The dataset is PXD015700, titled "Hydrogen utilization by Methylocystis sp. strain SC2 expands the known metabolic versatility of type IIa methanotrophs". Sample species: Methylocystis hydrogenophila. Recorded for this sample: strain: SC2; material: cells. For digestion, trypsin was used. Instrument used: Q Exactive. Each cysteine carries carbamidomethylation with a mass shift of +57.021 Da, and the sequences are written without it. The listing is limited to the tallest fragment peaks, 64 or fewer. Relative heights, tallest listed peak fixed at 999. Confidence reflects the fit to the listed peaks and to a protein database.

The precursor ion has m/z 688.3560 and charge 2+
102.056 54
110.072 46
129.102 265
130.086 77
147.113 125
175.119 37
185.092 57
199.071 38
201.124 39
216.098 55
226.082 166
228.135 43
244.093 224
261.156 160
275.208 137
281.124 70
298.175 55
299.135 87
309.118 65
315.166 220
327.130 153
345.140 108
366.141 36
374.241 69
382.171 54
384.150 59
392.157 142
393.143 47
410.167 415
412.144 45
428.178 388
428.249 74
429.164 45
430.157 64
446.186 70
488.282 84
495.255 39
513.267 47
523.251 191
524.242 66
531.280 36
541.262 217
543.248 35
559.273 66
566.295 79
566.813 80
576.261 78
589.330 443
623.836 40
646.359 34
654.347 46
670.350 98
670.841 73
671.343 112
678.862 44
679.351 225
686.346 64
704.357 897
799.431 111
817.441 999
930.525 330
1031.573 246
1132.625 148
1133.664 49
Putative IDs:
- ENTTIIDGAGEKK [0.99]
Modifications: none
Calculated monoisotopic mass: 1374.6991 Da
Intensity explained: 69%
Bonds covered: 9 of 12
Order taken from the database: G8-E11
Peak identities: 817.441 [y8]; 704.357 [y7]; 589.330 [y6]; 428.178 [b4-H2O]; 930.525 [y9]; 129.102 [y1-H2O]; 1031.573 [y10]; 679.351 [p-H2O 2+]; 244.093 [b2]; 315.166 [internal GEK]; 541.262 [b5-H2O]; 226.082 [b2-H2O]; 327.130 [b3-H2O]; 1132.625 [y11]; 275.208 [y2]; 147.113 [y1]; 799.431 [y8-H2O]; 345.140 [b3]; 566.813 [y11 2+]; 130.086 [y1-NH3]; 446.186 [b4]; 559.273 [b5]; 686.346 [y7-H2O]; 216.098 [a2]; 102.056 [a1]; 654.347 [b6-H2O]; 429.164 [b4-NH3]; 623.836 [y12 2+]; 531.280 [a5]